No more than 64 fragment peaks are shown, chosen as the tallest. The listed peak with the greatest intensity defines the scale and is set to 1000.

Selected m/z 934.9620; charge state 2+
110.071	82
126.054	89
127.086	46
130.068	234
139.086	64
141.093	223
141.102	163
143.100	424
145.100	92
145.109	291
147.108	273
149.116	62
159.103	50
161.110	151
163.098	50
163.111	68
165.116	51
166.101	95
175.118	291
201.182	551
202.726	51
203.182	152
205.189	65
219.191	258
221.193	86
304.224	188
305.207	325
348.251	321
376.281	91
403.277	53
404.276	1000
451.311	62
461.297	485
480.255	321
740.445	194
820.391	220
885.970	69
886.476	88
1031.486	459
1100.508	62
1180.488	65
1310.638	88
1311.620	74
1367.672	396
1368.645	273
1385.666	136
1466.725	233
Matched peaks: 404.276: b1, 461.297: b2, 1031.486: y9, 1367.672: y13-H3PO4, 480.255: y4, 175.118: y1, 820.391: y7, 740.445: b5-H3PO4, 376.281: a1, 1310.638: y12-H3PO4, 886.476: p-H3PO4++ isotope, 885.970: p-H3PO4++, 1180.488: y10-H2O, 1100.508: y10-H3PO4
Assignment: [iTRAQ8plex]-VGPIS[Phospho]PNPNEGTFR, probability 99%
Chemical formula: C72[13C]7H126N22[15N]O27P | Calculated monoisotopic mass: 1867.9136 Da | Mass error: -2.2 ppm | Backbone bonds with an ion: 6 of 13 | Precursor neutral mass: 1867.909 Da

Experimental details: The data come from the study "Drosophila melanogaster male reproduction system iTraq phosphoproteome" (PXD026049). Biological source: Drosophila melanogaster. Male reproductive systems (testis, accessory gland, ejaculatory duct and bulb) dissected; proteins extracted, digested, iTRAQ-labelled, phosphopeptides enriched with TiO2; LC-MS/MS on Q Exactive HF. Sample conditions: material: male reproductive system (testis, accessory gland, ejaculatory duct, ejaculatory bulb); extract: TiO2 phosphopeptide enrichment; mixed conditions: Wolbachia wMel-infected and uninfected males, 3 replicates each. Digestion: trypsin. Precursors were fragmented using HCD; instrument: Q Exactive HF.